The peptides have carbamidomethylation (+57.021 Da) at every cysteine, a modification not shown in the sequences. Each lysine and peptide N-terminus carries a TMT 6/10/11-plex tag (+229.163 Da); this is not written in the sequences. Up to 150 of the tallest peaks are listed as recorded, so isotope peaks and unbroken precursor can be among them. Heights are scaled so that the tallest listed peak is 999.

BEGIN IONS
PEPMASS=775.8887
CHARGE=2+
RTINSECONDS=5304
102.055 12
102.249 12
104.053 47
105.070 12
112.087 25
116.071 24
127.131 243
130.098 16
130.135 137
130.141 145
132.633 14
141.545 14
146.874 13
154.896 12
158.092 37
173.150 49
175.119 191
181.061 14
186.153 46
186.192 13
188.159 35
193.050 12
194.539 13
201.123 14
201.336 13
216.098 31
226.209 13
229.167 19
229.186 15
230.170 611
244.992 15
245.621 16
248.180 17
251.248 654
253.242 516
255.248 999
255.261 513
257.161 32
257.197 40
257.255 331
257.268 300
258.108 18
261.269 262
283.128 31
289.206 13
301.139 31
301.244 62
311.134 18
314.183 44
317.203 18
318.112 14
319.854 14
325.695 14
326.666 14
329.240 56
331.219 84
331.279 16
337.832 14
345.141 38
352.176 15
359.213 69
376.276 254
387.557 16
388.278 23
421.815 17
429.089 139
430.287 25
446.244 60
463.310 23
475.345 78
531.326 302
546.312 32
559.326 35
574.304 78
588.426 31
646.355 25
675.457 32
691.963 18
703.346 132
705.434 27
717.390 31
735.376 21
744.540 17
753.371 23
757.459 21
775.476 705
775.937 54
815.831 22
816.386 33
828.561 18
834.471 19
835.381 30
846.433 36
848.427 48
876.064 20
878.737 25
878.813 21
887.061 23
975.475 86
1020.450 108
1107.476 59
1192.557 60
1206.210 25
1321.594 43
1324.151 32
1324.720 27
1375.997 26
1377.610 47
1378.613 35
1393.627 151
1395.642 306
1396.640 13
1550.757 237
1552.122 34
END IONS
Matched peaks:
* 102.055 = immonium E
* 104.053 = immonium M
* 112.087 = immonium R-17
* 127.131 = tag reporter
* 130.135 = tag reporter
* 130.141 = tag reporter
* 158.092 = y1-17
* 175.119 = y1
* 230.170 = intact tag
* 257.161 = y2-17
* 314.183 = y3-17
* 331.219 = a1
* 359.213 = b1
* 446.244 = b2
* 531.326 = y5
* 546.312 = a3
* 574.304 = b3
* 646.355 = y6
* 703.346 = b4
* 717.390 = y7
* 816.386 = b5-18
* 848.427 = y8
* 1020.450 = b7
* 1107.476 = b8
* 1192.557 = y11
Candidate: ESQEMADSLGVR
Confidence: 99%
Other contenders: none in contention
PTMs: only the fixed ones; Formula: C60[13C]4H108N17[15N]O24S; Theoretical neutral mass: 1549.7609 Da; Precursor mass error: +1.2 ppm; Share of listed intensity explained: 27%; Backbone bonds with an ion: 9 of 11; Observed mass: 1549.763 Da

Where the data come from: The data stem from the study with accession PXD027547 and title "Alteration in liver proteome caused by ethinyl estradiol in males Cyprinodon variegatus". This one is from Cyprinodon variegatus. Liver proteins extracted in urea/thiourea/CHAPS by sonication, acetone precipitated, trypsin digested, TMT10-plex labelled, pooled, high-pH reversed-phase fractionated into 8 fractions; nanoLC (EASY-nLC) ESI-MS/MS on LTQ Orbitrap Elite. Recorded for this sample: run type: fraction series; material: liver; sex: male; TMT mix: 5 ethinyl estradiol 100 ng/L pools and 5 solvent control (DMSO) pools; time: 7 days exposure. The protein sample was treated with trypsin for digestion. The instrument used was LTQ Orbitrap Elite.